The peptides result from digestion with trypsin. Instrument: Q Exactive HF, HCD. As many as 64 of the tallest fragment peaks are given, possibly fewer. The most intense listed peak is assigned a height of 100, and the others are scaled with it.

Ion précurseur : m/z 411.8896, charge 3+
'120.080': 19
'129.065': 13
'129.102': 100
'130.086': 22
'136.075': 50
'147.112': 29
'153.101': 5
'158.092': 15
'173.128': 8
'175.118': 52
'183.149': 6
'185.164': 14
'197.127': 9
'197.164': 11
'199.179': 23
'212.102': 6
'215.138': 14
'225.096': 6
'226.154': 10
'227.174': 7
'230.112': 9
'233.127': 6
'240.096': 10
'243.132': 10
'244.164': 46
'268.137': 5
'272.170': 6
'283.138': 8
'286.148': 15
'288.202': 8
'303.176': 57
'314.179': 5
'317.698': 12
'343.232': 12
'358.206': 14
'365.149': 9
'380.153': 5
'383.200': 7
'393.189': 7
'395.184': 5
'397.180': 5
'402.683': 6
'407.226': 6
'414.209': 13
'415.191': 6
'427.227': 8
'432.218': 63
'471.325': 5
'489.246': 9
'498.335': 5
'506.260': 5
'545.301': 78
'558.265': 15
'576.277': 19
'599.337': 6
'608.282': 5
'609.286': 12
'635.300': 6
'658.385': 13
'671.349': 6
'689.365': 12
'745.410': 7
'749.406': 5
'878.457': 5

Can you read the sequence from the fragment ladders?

Precursor m/z 411.8896 at 3+ works out to 1232.647 Da neutral mass.

y series, read from the C-terminus, starting from water plus a proton (19.018):
y1 175.118: +156.100 = R
y2 303.176: +128.058 = Q
y3 432.218: +129.042 = E
y4 545.301: +113.083 = L/I
y5 658.385: +113.084 = L/I
y6 745.410: +87.025 = S
Remainder from the last y ion to MH+: 488.24 = a gap, left open

In the b series, reading runs from the N-terminus and begins at a proton (1.007):
b(n) 358.206: +357.199 = a gap, left open
b(n) 489.246: +131.040 = M
b(n) 576.277: +87.031 = S
b(n) 689.365: +113.088 = L/I

These steps get as far as [gap 357.199]MSLLEQR, leaving the gaps open. Mass does not tell L from I, so L stands for either.

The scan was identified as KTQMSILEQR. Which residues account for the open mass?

357.199 Da is KTQ, whose residues add up to 357.201.
Whole peptide: calculated 1232.655 Da, measured 1232.647.

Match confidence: 0.99
Explained peaks:
- 158.092: y(1)-NH3
- 175.118: y(1)
- 286.148: y(2)-NH3
- 303.176: y(2)
- 358.206: b(3)
- 414.209: y(3)-H2O
- 415.191: y(3)-NH3
- 432.218: y(3)
- 489.246: b(4)
- 545.301: y(4)
- 558.265: b(5)-H2O
- 576.277: b(5)
- 658.385: y(5)
- 671.349: b(6)-H2O
- 689.365: b(6)
- 745.410: y(6)